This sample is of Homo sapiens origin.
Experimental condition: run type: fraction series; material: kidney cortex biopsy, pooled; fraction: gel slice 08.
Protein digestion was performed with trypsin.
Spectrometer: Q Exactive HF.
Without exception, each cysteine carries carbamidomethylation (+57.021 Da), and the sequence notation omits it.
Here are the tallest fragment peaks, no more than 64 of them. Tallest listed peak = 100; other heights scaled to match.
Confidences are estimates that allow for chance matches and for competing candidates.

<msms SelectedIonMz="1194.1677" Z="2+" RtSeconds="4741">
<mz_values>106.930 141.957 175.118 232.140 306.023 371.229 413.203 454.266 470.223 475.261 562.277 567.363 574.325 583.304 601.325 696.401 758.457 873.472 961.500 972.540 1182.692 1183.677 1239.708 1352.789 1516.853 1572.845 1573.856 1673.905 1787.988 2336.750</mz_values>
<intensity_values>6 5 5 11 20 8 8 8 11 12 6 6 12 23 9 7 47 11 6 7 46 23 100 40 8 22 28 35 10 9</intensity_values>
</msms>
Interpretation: ETSLGLLTGYLGPIVDAIVGSVGR - 0.99
PTMs: none; Molecular formula: C107H179N27O34; Mass error: +4.2 ppm; Bond coverage: 13 of 23; Species: Homo sapiens; Precursor neutral mass: 2386.321 Da
Peaks accounted for:
175.118 → y1
232.140 → y2
371.229 → internal-SLGL
413.203 → b4-H2O
470.223 → b5-H2O
475.261 → y5
574.325 → y6
583.304 → b6-H2O
601.325 → b6
696.401 → b7-H2O
758.457 → y8
873.472 → y9
972.540 → y10
1182.692 → y12
1239.708 → y13
1352.789 → y14
1572.845 → y16
1573.856 → y16 13C
1673.905 → y17